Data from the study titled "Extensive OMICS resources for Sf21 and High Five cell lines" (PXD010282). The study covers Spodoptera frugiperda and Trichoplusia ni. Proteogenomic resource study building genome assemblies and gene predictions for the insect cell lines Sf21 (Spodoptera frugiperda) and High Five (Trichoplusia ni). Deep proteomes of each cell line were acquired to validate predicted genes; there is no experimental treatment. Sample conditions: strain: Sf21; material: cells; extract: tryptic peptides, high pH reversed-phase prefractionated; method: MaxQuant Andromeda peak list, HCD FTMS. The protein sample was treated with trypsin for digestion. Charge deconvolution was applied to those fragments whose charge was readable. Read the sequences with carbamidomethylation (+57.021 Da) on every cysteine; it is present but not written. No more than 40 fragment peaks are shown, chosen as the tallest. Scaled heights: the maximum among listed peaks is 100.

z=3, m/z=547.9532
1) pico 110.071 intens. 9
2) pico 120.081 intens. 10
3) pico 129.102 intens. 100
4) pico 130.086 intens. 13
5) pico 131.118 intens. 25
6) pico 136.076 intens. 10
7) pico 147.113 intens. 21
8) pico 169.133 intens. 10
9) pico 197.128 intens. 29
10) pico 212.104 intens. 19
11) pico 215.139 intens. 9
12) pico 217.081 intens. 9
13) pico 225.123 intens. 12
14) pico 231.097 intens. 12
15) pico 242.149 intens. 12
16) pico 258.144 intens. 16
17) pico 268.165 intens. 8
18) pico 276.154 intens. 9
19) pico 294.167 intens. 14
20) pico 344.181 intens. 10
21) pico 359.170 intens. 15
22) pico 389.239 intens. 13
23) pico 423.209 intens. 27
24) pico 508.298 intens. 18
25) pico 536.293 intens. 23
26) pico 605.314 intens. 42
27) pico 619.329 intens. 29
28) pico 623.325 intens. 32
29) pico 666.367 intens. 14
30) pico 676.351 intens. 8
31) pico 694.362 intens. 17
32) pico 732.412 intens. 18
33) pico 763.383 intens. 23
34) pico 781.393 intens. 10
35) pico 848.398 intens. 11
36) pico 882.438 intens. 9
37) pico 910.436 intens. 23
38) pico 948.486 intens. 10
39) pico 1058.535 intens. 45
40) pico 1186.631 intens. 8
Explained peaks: 147.11 is y1 +K, 276.15 is y2 +E, 389.24 is y3 +L, 619.33 is y5 +TE, 732.41 is y6 +I, 948.49 is y8 +SE, 294.17 is b2 +RH, 423.21 is b3 +E, 536.29 is b4 +L, 623.33 is b5 +S, 694.36 is b6 +A, 781.39 is b7 +S, 910.44 is b8 +E, 129.10 is y1-H2O, 130.09 is y1-NH3, 258.14 is y2-H2O, 605.31 is b5-H2O, 676.35 is b6-H2O, 763.38 is b7-H2O, 508.30 is a4, 666.37 is a6, 882.44 is a8, 197.13 is int(IT-H2O), 215.14 is int(IT), 217.08 is int(SE), 231.10 is int(TE), 344.18 is int(EIT), 110.07 is imm H
Top candidate: RHELSASEITELEK
Chance of being right: 99%
Modifications: none; Formula: C69H116N20O26; Theoretical neutral mass: 1640.8370 Da; Mass error: +0.5 ppm; Bond coverage: 11 of 13; Order taken from the database: R1-H2, T10-E11